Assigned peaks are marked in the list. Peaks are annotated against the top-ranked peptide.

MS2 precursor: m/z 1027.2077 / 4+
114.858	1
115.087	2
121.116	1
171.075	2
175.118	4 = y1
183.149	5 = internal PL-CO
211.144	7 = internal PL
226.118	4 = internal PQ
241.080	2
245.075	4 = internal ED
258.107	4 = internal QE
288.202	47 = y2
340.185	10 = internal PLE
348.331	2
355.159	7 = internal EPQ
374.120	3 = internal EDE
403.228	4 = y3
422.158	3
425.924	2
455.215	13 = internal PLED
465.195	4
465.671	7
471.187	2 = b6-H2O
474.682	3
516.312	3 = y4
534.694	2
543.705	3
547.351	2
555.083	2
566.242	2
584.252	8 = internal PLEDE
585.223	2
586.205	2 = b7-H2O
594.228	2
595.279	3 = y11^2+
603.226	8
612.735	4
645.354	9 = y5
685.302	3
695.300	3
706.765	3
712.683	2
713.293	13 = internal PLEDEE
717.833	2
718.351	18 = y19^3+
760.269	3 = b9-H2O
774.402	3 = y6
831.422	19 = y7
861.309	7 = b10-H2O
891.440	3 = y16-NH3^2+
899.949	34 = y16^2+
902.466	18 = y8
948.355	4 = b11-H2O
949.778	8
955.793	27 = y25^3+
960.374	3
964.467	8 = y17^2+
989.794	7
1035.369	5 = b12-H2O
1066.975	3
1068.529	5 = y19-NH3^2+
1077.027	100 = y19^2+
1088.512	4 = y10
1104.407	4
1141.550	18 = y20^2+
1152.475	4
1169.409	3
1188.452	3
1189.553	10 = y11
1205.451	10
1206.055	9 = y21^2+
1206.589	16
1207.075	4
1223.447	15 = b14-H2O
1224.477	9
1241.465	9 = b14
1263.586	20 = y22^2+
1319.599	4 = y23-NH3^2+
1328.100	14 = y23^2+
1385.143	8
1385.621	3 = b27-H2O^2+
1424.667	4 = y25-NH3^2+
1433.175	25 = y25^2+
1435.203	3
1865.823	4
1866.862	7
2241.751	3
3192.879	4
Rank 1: GTGSGEDSSTSSSTPLEDEEPQEPNRLETGEAGEELDLR
Est. probability: 90%
Modified residues: none
Elemental formula: C164H261N47O76
Calculated monoisotopic mass: 4104.8003 Da
Intensity explained: 76%
Bond coverage: 18 of 38
From protein: Reticulon-2 (RTN2, O75298)
Location: 153-191
Observed mass: 4104.802 Da
Order taken from the database: G1-T14, P15-L16, P21-Q22, P24-E28, G30-E31

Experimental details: The origin of the sample is Homo sapiens. Digestion was done with trypsin. How were the ions fragmented? By HCD.